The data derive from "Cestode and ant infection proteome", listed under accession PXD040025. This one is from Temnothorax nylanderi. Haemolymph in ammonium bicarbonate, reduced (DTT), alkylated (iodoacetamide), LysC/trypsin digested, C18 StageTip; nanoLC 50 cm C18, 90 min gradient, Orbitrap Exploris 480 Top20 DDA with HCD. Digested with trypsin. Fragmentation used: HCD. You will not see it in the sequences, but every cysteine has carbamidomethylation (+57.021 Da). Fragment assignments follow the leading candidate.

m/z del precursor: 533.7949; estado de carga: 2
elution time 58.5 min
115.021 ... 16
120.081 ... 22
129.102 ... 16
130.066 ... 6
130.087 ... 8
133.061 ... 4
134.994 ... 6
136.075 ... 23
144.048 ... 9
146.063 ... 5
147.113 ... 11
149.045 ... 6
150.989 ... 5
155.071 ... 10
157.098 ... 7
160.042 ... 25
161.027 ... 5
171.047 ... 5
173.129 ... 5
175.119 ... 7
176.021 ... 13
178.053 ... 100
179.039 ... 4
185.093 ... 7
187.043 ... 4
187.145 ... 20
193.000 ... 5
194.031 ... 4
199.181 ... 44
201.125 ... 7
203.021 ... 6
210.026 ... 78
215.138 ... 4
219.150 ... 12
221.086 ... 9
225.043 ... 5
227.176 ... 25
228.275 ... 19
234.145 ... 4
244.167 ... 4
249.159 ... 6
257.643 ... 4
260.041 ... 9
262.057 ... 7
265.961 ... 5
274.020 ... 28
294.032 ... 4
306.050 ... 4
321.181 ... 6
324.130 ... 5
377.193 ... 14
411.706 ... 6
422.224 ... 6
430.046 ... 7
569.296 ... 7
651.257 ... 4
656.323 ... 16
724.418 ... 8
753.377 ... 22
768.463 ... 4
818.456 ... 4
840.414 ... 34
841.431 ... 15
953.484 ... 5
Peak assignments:
* 147.113 = y1
* 234.145 = y2
* 321.181 = y3
* 422.224 = y4
* 569.296 = y5
* 656.323 = y6
* 753.377 = y7
* 377.193 = y7²⁺
* 840.414 = y8
* 953.484 = y9
* 227.176 = b2
* 129.102 = y1-H2O
* 130.087 = y1-NH3
* 411.706 = y8-H2O²⁺
* 199.181 = a2
* 120.081 = immonium F
Leading candidate: LLSPSFTSSK [99%]
Modified residues: none; Formula: C48H79N11O16; Calculated monoisotopic mass: 1065.5706 Da; Error: +4.3 ppm; Intensity explained: 30%; Bonds covered: 9 of 9; Measured neutral mass: 1065.575 Da